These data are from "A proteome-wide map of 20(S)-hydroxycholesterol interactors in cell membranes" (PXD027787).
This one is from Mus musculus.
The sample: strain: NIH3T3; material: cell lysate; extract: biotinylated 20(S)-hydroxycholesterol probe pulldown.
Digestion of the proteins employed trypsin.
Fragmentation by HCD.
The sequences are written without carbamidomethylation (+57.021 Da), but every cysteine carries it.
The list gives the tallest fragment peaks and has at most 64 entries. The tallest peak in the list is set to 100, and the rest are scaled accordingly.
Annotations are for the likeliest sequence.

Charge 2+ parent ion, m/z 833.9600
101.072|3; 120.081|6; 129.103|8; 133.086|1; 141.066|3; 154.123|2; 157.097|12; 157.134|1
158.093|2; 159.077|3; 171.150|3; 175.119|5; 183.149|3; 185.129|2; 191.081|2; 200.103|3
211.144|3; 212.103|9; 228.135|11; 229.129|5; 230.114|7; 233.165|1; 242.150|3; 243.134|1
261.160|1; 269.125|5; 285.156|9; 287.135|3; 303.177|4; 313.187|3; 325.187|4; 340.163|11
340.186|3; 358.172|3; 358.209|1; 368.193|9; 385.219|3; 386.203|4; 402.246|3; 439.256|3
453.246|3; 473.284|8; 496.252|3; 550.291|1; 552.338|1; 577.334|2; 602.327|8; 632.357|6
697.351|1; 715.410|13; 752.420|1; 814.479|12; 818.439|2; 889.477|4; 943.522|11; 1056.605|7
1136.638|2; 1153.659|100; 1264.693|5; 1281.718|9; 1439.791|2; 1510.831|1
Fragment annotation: y1 at 175.119; y2 at 303.177; y3 at 402.246; y4 at 473.284; y5 at 602.327; y6 at 715.410; y7 at 814.479; y8 at 943.522; y9 at 1056.605; y10 at 1153.659; y10++ at 577.334; y11 at 1281.718; y13 at 1439.791; y14 at 1510.831; b1 at 157.097; b2 at 228.135; b3 at 285.156; b4 at 386.203; y1-NH3 at 158.093; y3-NH3 at 385.219; y10-NH3 at 1136.638; y11-NH3 at 1264.693; y11-H2O++ at 632.357; b4-H2O at 368.193; b5-H2O at 496.252; a1 at 129.103; a4 at 358.209; internal-GT-H2O at 141.066; internal-GT at 159.077; internal-PL-CO at 183.149; internal-PL at 211.144; internal-TQ-H2O at 212.103; internal-TQ at 230.114; internal-LE at 243.134; internal-GTQ-H2O at 269.125; internal-GTQ at 287.135; internal-PLE at 340.186; internal-AGTQ at 358.172; internal-PLEV at 439.256; internal-PLEVL at 552.338; imm. Q at 101.072
Peptide: [Carbamyl]-LAGTQPLEVLEAVQR
Probability: 0.90
PTMs: carbamylation on the N-terminus
Precursor mass error: +0.3 ppm
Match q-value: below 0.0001
Measured neutral mass: 1665.905 Da